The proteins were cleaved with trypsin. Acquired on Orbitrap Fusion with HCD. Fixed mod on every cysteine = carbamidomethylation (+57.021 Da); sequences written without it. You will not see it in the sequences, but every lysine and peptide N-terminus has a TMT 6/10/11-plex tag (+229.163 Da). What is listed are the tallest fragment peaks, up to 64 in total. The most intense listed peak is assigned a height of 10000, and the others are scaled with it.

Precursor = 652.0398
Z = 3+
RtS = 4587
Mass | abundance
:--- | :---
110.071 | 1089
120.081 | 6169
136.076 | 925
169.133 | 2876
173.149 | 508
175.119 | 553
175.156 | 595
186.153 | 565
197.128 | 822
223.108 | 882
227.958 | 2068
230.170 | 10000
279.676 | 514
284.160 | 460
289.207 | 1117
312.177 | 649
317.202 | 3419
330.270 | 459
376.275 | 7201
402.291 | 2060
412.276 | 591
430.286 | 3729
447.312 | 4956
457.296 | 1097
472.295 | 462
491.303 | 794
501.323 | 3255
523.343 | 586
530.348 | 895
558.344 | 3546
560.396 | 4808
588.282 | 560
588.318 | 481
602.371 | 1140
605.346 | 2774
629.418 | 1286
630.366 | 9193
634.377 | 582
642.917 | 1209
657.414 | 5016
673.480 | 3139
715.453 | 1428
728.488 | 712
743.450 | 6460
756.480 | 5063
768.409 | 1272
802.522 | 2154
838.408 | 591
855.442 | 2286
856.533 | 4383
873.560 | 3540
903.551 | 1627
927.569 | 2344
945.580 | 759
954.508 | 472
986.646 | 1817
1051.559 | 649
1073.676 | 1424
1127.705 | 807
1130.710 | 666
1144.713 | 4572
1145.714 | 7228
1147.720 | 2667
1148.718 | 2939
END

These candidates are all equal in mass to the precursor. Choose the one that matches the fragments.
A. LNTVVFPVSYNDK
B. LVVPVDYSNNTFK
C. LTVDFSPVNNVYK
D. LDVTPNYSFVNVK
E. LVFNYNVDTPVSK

Option: A; peptide: LNTVVFPVSYNDK. Matched ions (b and y): 12 for A, 2 for B, 1 for C, 1 for D and 1 for E.

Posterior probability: 0.99
Fragment annotation: 376.275: y1; 491.303: y2; 605.346: y3; 768.409: y4; 855.442: y5; 954.508: y6; 1051.559: y7; 457.296: b2; 558.344: b3; 657.414: b4; 756.480: b5; 903.551: b6; 588.318: y3-NH3; 838.408: y5-NH3; 530.348: a3; 629.418: a4; 728.488: a5; 284.160: internal-PVS; 120.081: F immonium; 136.076: Y immonium; 230.170: whole tag